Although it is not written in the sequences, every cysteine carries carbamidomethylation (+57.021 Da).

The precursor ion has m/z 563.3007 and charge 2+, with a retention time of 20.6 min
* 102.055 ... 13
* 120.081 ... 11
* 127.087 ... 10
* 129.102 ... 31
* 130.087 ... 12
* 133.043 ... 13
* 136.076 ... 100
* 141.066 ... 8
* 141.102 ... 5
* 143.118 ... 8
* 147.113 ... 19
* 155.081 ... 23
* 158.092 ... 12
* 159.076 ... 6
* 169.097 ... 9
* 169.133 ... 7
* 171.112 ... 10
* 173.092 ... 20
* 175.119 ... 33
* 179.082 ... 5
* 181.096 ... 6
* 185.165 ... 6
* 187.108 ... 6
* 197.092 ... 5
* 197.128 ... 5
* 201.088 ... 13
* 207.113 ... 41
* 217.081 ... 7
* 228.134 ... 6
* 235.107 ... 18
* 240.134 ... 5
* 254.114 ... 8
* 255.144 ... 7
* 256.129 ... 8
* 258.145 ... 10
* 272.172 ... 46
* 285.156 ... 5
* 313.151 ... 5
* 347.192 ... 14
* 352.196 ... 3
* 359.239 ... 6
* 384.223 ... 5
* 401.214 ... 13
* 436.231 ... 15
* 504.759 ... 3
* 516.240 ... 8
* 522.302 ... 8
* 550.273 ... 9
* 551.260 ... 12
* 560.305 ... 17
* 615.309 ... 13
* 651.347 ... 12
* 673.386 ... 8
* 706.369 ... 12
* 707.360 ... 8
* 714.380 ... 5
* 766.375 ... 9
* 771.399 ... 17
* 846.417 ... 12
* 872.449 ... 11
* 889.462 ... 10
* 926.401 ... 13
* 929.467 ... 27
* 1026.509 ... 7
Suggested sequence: VPGTGVVDEPR (99%)
Modified residues: none; Monoisotopic mass: 1124.5826 Da; Share of listed intensity explained: 30%; Bonds covered: 9 of 10; Protein match: TehB/YeaR-like domain-containing protein (PHATRDRAFT_46343, B7G0W5); Neutral mass: 1124.587 Da; Stretches of unproven order: V1-P2
Ions assigned: 102.06 is Imm-E | 158.09 is y1-17 | 169.13 is a2 | 175.12 is y1 | 197.13 is b2 | 240.13 is int(TGV-18) | 255.14 is y2-17 | 256.13 is int(PGT) | 258.15 is int(TGV) | 272.17 is y2 | 313.15 is int(PGTG) | 401.21 is y3 | 504.76 is y10-18^2+ | 516.24 is y4 | 615.31 is y5 | 714.38 is y6 | 771.40 is y7 | 872.45 is y8 | 929.47 is y9
Probably co-isolated: AECDEYAIR [z=2] - 201.09 is b2 | 359.24 is y3 | 522.30 is y4 | 651.35 is y5 | 766.38 is y6 | 926.40 is y7

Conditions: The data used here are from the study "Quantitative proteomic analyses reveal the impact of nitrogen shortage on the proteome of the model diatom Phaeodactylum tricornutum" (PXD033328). Sample source (organism): Phaeodactylum tricornutum. 20 µg protein stacked in NuPAGE gel, in-gel trypsin digestion, tip-based strong cation exchange into 4 fractions, C18 desalting; nanoLC (Reprosil C18, 140 min gradient) on Q Exactive HF, data-dependent MS/MS. Conditions of this sample: strain: Pt1 CCMP2561; material: cells; time: 7 days. enzyme=trypsin. Peptides were fragmented with HCD and the spectra were recorded on Q Exactive HF.